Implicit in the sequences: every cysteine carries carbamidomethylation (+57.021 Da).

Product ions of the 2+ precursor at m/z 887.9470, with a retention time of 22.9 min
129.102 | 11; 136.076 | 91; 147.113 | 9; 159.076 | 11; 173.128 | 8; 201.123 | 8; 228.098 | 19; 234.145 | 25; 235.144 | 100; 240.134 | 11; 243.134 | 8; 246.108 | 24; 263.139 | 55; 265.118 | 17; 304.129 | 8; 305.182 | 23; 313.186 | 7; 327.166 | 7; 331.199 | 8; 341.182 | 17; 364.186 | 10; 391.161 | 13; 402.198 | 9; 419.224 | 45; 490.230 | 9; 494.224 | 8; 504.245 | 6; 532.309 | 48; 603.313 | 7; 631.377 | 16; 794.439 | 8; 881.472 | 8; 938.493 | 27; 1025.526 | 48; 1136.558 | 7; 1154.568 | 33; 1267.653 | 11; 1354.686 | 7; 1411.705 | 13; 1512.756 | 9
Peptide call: VYTGSLESGSYVLNASK
Posterior probability: 0.99
Mods: none
Theoretical neutral mass: 1773.8785 Da
Intensity explained: 89%
Bonds covered: 15 of 16
Measured neutral mass: 1773.879 Da
Stretches of unproven order: V1-Y2
Fragment ions: y1-H2O at 129.102, imm(Y) at 136.076, y1 at 147.113, int TG at 159.076, int SL-CO at 173.128, int SL at 201.123, int TGS-H2O at 228.098, y2 at 234.145, a2 at 235.144, int LE at 243.134, int TGS at 246.108, b2 at 263.139, int YT at 265.118, y3 at 305.182, b3 at 364.186, y4-NH3 at 402.198, y4 at 419.224, b5-H2O at 490.230, y5 at 532.309, b6-H2O at 603.313, y6 at 631.377, y7 at 794.439, y8 at 881.472, y9 at 938.493, y10 at 1025.526, y11-H2O at 1136.558, y11 at 1154.568, y12 at 1267.653, y13 at 1354.686, y14 at 1411.705, y15 at 1512.756

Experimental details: The proteins underwent trypsin digestion. Mass spectrometer: Q Exactive. Fragmentation method: HCD.